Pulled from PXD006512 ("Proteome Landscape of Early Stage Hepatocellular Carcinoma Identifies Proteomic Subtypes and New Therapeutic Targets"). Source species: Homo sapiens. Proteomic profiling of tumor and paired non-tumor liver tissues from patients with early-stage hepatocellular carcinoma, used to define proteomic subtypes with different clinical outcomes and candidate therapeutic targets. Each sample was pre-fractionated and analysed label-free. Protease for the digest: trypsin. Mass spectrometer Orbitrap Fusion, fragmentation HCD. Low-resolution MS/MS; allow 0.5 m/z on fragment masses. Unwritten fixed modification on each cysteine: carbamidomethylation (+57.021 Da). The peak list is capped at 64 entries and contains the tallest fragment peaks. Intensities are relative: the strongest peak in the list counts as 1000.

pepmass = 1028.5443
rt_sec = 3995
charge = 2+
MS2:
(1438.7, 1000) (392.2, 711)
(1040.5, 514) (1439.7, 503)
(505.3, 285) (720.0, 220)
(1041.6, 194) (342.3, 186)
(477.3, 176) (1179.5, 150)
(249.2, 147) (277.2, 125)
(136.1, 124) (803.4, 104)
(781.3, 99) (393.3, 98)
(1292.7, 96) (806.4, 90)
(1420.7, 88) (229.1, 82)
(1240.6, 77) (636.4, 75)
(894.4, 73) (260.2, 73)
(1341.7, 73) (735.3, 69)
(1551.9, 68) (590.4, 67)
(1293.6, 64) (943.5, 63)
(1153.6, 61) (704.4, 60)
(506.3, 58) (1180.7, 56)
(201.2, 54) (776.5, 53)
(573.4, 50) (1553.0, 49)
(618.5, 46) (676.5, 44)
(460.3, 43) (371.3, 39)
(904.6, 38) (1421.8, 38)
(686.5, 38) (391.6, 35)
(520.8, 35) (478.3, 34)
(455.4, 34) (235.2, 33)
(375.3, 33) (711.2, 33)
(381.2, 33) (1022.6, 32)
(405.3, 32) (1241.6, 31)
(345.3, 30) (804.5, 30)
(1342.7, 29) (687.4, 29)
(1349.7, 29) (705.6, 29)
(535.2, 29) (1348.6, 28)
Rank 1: YIDLLPTSLPHAVTCDIK (0.99)
Formula: C93H150N22O28S; Calculated mass: 2055.0711 Da; Share of listed intensity explained: 74%; Source protein: Cytochrome P450 2C9 (CYP2C9, P11712); Protein's organism: Homo sapiens; Precursor neutral mass: 2055.074 Da; Residues the ladder does not order: Y1-I2, I17-K18
Assigned peaks:
a2+	249.2
y2+	260.2
b2+	277.2
y3+	375.3
b3+	392.2
b3+ isotope	393.3
a4+	477.3
b4+	505.3
b4+ isotope	506.3
y9++	520.8
y4+	535.2
a5+	590.4
b5+	618.5
y5+	636.4
y13++	720.0
y6+	735.3
y14++	776.5
y7+	806.4
y8+	943.5
y9-H2O+	1022.6
y9+	1040.5
y9+ isotope	1041.6
y10+	1153.6
y11+	1240.6
y11+ isotope	1241.6
y12+	1341.7
y12+ isotope	1342.7
b13+ or y13-H2O+	1420.7
y13+	1438.7
y13+ isotope	1439.7
y14+	1551.9
y14+ isotope	1553.0